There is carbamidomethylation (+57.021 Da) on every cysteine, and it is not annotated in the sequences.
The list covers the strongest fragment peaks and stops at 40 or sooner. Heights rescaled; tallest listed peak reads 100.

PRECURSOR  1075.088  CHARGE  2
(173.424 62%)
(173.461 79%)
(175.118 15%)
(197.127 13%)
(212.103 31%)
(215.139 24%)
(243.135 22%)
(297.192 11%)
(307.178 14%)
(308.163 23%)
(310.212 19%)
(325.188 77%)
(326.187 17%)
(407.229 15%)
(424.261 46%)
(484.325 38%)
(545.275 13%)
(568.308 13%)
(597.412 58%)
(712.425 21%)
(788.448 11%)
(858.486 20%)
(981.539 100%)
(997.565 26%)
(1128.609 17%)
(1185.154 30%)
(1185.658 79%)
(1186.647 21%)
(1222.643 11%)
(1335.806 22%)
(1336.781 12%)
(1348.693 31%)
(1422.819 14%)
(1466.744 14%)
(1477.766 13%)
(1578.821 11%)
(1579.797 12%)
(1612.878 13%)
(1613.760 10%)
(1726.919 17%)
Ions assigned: [(858.486, "y8"), (212.103, "b2"), (325.188, "b3"), (424.261, "b4"), (712.425, "y6-18"), (307.178, "b3-18"), (308.163, "b3-17"), (407.229, "b4-17"), (297.192, "a3"), (310.212, "int PLV")]
Call: NPLVIFDGAHNLAGVEELIK [60%]
Neutral mass: 2148.161 Da

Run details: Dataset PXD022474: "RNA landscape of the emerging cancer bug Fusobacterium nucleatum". Species sampled: Fusobacterium nucleatum subsp. nucleatum ATCC 23726. Digestion enzyme: trypsin. Acquisition details: instrument Orbitrap Fusion, fragmentation HCD.